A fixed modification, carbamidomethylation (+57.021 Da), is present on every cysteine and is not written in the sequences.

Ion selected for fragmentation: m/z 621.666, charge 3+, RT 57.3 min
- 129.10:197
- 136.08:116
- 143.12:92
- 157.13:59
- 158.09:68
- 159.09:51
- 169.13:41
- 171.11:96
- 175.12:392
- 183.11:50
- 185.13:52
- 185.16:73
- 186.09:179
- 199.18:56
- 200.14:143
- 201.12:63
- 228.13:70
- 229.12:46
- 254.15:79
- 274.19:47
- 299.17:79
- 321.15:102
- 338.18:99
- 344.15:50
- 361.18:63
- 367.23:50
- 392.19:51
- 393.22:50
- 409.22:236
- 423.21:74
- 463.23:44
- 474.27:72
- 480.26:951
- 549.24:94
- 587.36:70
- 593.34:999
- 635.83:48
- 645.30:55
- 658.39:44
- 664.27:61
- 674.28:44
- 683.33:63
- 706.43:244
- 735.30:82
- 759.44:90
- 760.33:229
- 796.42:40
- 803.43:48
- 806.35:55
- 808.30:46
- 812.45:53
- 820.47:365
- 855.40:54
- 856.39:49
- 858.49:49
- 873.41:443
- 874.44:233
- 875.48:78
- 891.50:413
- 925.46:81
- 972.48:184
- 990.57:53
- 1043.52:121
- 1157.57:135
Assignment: AKAQMDDLVANLLAAYR
Assignment confidence: highly likely
Alternative assignments: none
Modifications: none
Calculated mass: 1861.9720 Da
From protein: Zinc metalloendopeptidase (FRAAL4107, Q0RIC1)
Residues: 375-391
Organism: Frankia alni
Assigned peaks:
136.08 imm(Y)
143.12 internal VA-CO
157.13 internal LA-CO
158.09 y1-NH3
171.11 internal VA
175.12 y1
183.11 b2-NH3
185.13 internal LA
186.09 internal AN
200.14 b2
201.12 internal DL-CO
228.13 internal NL
229.12 internal DL
254.15 b3-NH3
299.17 internal ANL
321.15 y2-NH3
338.18 y2
344.15 internal DDL
392.19 y3-NH3
409.22 y3
463.23 y4-NH3
480.26 y4
593.34 y5
635.83 b12^2
645.30 b6
706.43 y6
760.33 b7
803.43 y7-NH3
820.47 y7
855.40 b8-H2O
856.39 b8-NH3
873.41 b8
891.50 y8
972.48 b9
990.57 y9
1043.52 b10
1157.57 b11
Likely interfering peptide: YGDDEVEPVVTAIIADR, charge 3, m/z 621.31; its peaks: y3 361.18, y4 474.27, y6 658.39, y7 759.44, b7 808.30

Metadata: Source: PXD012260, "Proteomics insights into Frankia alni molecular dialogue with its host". Taxon: Frankia alni ACN14a. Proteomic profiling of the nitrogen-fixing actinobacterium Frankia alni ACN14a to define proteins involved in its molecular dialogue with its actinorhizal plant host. Sample conditions: strain: ACN14a. Proteins were subjected to digestion with trypsin. Tandem mass spectra were obtained on Q Exactive.